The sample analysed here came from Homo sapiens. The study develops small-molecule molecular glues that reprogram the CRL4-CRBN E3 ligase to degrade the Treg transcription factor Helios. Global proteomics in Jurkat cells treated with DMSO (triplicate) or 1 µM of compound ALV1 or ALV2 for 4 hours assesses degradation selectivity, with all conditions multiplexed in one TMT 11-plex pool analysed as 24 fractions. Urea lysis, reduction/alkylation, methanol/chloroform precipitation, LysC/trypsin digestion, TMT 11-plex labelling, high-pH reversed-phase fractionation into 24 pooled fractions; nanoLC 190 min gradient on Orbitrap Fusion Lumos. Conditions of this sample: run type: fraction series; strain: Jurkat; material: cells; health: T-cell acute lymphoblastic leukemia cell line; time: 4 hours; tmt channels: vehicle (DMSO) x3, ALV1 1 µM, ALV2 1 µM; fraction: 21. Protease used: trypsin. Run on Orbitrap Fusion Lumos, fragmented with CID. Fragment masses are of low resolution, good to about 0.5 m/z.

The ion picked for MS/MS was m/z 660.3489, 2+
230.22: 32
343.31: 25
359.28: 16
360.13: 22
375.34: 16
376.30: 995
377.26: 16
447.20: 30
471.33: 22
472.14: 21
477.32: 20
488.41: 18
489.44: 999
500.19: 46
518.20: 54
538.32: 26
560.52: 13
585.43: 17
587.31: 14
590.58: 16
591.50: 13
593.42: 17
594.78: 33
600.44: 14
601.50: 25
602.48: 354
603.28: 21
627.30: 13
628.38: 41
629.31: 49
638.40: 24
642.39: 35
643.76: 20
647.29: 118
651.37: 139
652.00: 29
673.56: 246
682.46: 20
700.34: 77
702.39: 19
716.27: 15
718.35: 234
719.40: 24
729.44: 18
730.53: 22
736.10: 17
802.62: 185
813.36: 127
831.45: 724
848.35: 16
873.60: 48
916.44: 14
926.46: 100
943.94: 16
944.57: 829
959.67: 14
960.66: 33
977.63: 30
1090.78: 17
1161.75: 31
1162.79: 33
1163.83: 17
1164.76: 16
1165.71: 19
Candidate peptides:
* DEDSAEALLK(tmt)	99%
Mods: a TMT 6/10/11-plex tag on K10; Elemental formula: C53[13C]4H95N12[15N]O22; Calculated monoisotopic mass: 1318.6819 Da; Precursor mass error: +1.0 ppm; Intensity explained: 87%; Bonds covered: 8 of 9; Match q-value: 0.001; From protein: Spectrin alpha chain, non-erythrocytic 1 (SPTAN1, Q13813); Precursor neutral mass: 1318.683 Da
Peak labels:
m/z 489.44: y2
m/z 376.30: y1
m/z 944.57: b9
m/z 831.45: b8
m/z 602.48: y3
m/z 673.56: y4
m/z 718.35: b7
m/z 802.62: y5
m/z 651.37: precursor-H2O 2+
m/z 813.36: b8-H2O
m/z 647.29: b6
m/z 926.46: b9-H2O
m/z 700.34: b7-H2O
m/z 518.20: b5
m/z 629.31: b6-H2O
m/z 873.60: y6
m/z 500.19: b5-H2O
m/z 960.66: y7
m/z 447.20: b4
m/z 538.32: y8 2+
m/z 719.40: b7 M+1
m/z 360.13: b3
m/z 471.33: y2-H2O
m/z 377.26: y1 M+1